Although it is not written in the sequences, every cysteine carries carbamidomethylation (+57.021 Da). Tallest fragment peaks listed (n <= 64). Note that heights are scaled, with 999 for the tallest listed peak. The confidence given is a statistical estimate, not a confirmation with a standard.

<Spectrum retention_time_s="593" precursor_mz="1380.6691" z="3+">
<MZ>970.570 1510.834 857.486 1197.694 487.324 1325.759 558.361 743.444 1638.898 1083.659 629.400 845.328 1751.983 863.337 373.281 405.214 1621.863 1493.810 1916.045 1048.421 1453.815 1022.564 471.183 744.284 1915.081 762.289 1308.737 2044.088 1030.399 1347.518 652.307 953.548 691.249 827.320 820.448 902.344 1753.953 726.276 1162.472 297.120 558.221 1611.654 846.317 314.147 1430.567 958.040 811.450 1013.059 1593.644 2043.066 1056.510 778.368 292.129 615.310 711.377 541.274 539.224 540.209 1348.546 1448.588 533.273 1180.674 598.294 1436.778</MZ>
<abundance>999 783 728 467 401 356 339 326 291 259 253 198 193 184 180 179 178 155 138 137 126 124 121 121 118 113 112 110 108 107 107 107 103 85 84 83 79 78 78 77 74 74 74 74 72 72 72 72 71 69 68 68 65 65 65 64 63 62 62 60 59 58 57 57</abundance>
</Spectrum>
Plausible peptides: {"N(deam)GASGTSDATGQNGQTYSQSAIQYLQGQQNILNNAANLLK": 0.95}
Molecular formula: C172H275N53O66
Calculated monoisotopic mass: 4138.9792 Da
Mass error: +1.5 ppm
Bonds covered: 21 of 39
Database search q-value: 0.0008
Order not shown by the fragments: N1-D8, G11-Q12, G14-T16, S18-Y24, L38-K40
Peak annotations:
mz,ion
292.129,internal-QY
314.147,internal-QGQ
373.281,y3
405.214,internal-IQY
471.183,b6-H2O
487.324,y4
533.273,internal-QYLQ
558.221,b7-H2O
558.361,y5
629.400,y6
691.249,b8
743.444,y7
744.284,b9-H2O
762.289,b9
845.328,b10-H2O
846.317,b10-NH3
857.486,y8
863.337,b10
902.344,b11-H2O
953.548,y9-NH3
970.570,y9
1030.399,b12-H2O
1048.421,b12
1083.659,y10
1162.472,b13
1180.674,y11-NH3
1197.694,y11
1308.737,y12-NH3
1325.759,y12
1430.567,b16-H2O
1436.778,y13-NH3
1448.588,b16
1453.815,y13
1493.810,y14-NH3
1510.834,y14
1593.644,b17-H2O
1611.654,b17
1621.863,y15-NH3
1638.898,y15
1751.983,y16

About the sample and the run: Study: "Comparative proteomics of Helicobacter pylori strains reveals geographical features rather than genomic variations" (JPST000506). The sample: organism: Helicobacter pylori. The digestion used trypsin.